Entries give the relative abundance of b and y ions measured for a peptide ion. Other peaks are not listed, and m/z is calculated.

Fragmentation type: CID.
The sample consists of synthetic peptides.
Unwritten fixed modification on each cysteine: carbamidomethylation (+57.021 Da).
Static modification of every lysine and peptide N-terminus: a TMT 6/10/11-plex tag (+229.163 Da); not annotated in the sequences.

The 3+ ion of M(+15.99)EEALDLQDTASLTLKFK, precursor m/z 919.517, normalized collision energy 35
376.276 200 y1
523.344 400 y2
733.971 999 y9++
819.412 200 b5
855.514 200 y11++
880.602 400 y3
912.056 200 y12++
934.439 400 b6
1094.734 400 y5
1117.603 599 b16++
1126.151 200 y16++
1191.137 200 b17++

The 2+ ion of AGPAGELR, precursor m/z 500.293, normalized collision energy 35
175.119 160 y1
273.156 40 y5++
288.203 829 y2
301.207 60 b1
358.229 60 b2
417.246 10 y3
455.282 30 b3
474.267 30 y4
526.319 70 b4
545.304 10 y5
583.340 70 b5
642.357 50 y6
699.378 110 y7
712.383 999 b6
825.467 250 b7

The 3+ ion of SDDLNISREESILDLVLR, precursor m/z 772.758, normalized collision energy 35
288.203 10 y2
317.202 10 b1
387.271 10 y3
432.229 70 b2
500.355 370 y4
529.316 10 y9++
547.256 250 b3
565.804 40 b8++
615.382 50 y5
630.325 40 b9++
660.340 50 b4
671.888 30 y11++
694.846 100 b10++
715.404 50 y12++
728.466 100 y6
738.362 60 b11++
774.383 10 b5
794.904 70 b12++
828.968 10 y14++
841.551 30 y7
851.446 30 b13++
885.510 509 y15++
887.467 80 b6
908.960 999 b14++
928.583 100 y8
943.023 150 y16++
965.502 180 b15++
974.499 30 b7
1000.537 30 y17++
1015.036 160 b16++
1057.625 50 y9
1071.578 110 b17++
1186.668 50 y10
1388.686 40 b10

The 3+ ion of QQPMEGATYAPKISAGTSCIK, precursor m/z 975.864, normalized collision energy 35
358.229 162 b1
376.276 189 y1
486.287 351 b2
489.360 67 y2
583.340 13 b3
649.390 81 y3
714.381 81 b4
736.422 95 y4
810.481 999 y11++
837.470 81 y5
843.423 243 b5
846.000 324 y12++
880.974 405 b12++
894.492 310 y6
900.445 95 b6
927.532 230 y13++
937.516 351 b13++
965.529 81 y7
981.032 27 b14++
1013.574 54 y15++
1016.551 149 b15++
1042.085 257 y16++
1045.061 108 b16++
1052.561 351 y8
1072.529 95 b8
1095.585 54 b17++
1106.606 81 y17++
1139.101 13 b18++
1165.645 175 y9
1172.126 40 y18++
1219.116 95 b19++
1220.653 756 y19++
1235.593 135 b9
1275.658 243 b20++
1284.682 135 y20++
1306.630 310 b10
1403.683 13 b11
1522.903 40 y10
1619.955 162 y11
1690.993 54 y12

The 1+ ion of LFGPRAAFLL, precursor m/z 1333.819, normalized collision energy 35
490.323 255 b2
547.344 255 b3
644.397 33 b4
690.430 22 y6
787.482 244 y7
800.498 433 b5
844.504 311 y8
871.535 122 b6
942.572 133 b7
991.572 255 y9
1089.641 333 b8
1202.725 999 b9

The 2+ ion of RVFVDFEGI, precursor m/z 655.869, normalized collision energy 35
366.242 30 b4++
386.271 20 b1
423.755 999 b5++
465.234 10 y4
497.290 50 b6++
561.811 280 b7++
590.322 110 b8++
632.408 30 b3
731.477 40 b4
846.503 100 b5
993.572 30 b6
1122.615 40 b7
1179.636 20 b8

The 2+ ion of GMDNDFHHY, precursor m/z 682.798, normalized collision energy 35
287.192 10 b1
302.137 20 y4++
319.140 420 y2
418.232 10 b2
456.199 80 y3
474.186 70 y7++
523.732 410 b7++
533.259 300 b3
592.261 749 b8++
603.267 320 y4
647.302 80 b4
762.329 779 b5
832.337 170 y6
909.397 290 b6
1046.456 999 b7

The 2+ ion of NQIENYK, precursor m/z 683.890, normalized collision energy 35
344.213 380 b1
376.276 420 y1
472.272 739 b2
539.339 370 y2
585.356 619 b3
653.382 999 y3
714.398 729 b4
782.425 919 y4
828.441 509 b5
895.509 470 y5
991.505 240 b6
1023.567 290 y6

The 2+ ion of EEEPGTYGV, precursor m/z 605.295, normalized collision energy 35
175.108 26 y2
338.171 384 y3
439.219 51 y4
488.255 77 b2
496.240 77 y5
593.293 845 y6
617.298 999 b3
771.372 51 b5
872.420 743 b6
1035.483 359 b7
1092.505 77 b8

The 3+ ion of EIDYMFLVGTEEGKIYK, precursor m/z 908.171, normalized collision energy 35
359.213 140 b1
376.276 130 y1
472.297 90 b2
505.344 20 y4++
533.855 420 y5++
539.339 220 y2
587.324 639 b3
598.376 210 y6++
652.423 190 y3
662.897 90 y7++
713.421 120 y8++
741.932 360 y9++
750.387 160 b4
791.466 160 y10++
848.008 140 y11++
881.428 310 b5
921.542 70 y12++
987.063 170 y13++
1009.681 30 y4
1028.496 300 b6
1036.045 340 b14++
1066.703 130 y5
1068.594 999 y14++
1092.587 310 b15++
1126.108 230 y15++
1141.580 270 b7
1174.118 230 b16++
1182.650 250 y16++
1195.745 100 y6
1240.649 240 b8
1297.670 50 b9
1324.788 90 y7
1398.718 20 b10
1425.835 50 y8
1482.857 220 y9
1527.760 30 b11
1581.925 50 y10
1656.803 50 b12
1695.009 20 y11
1842.078 10 y12